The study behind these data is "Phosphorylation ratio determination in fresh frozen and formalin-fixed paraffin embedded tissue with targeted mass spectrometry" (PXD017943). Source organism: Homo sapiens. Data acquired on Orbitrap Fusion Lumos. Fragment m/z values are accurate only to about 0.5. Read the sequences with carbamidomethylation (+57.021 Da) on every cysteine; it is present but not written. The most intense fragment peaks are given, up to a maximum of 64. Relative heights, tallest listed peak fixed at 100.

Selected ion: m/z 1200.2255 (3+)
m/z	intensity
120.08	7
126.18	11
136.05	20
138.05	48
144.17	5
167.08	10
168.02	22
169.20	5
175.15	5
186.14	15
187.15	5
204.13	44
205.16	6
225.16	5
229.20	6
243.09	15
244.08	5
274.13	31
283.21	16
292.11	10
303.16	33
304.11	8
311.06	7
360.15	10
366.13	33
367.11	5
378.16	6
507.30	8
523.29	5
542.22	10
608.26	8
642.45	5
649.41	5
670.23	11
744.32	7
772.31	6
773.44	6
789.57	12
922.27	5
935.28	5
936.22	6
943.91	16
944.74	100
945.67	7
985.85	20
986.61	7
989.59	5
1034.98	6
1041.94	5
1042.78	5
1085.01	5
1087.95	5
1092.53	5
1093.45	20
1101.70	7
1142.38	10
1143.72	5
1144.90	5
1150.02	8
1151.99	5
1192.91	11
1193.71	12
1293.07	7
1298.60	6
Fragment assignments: none made
Matches: no confident match
Observed mass: 3597.655 Da